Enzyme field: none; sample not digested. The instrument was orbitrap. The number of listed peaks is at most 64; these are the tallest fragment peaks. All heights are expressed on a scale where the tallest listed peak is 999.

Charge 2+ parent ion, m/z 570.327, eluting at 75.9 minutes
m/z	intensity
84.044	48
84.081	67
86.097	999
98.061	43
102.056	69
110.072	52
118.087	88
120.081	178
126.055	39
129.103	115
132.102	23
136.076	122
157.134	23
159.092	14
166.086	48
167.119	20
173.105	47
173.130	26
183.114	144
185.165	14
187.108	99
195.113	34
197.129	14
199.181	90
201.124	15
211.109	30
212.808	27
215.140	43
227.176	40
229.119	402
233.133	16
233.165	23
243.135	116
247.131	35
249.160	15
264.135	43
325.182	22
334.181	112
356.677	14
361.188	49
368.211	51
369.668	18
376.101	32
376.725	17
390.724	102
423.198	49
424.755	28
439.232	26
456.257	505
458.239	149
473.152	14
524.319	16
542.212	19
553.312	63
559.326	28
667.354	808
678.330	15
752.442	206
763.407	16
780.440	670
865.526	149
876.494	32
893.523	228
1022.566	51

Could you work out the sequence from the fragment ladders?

The precursor, m/z 570.327 with charge state 2+, has neutral mass 1138.639 Da.

Take a proton (1.007) as the start and read the b series from the N-terminus:
b 456.257: +455.250 = a gap, not read here
b 553.312: +97.055 = P
b 667.354: +114.042 = N
b 780.440: +113.086 = L/I
b 893.523: +113.083 = L/I
b 1022.566: +129.043 = E
(MH+ - H2O) less the final b ion: 99.07 = V

From these steps alone: [gap 455.250]PNLLEV. L is written for L/I.

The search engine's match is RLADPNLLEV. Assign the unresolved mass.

- RLAD: calculated 455.249, observed 455.250
Peptide mass: 1138.635 Da (calculated).

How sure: almost certain
Identified fragments: imm. E-H2O at 84.04, imm. L/I at 86.10, imm. E at 102.06, y1 at 118.09, LL-CO internal at 199.18, LE-CO internal at 215.14, LL internal at 227.18, y2-H2O at 229.12, LE internal at 243.14, y2 at 247.13, b6 2+ at 334.18, b7 2+ at 390.72, b4-NH3 at 439.23, b4 at 456.26, b5 at 553.31, b6 at 667.35, a7 at 752.44, b7-NH3 at 763.41, b7 at 780.44, a8 at 865.53, b8-NH3 at 876.49, b8 at 893.52, b9 at 1022.57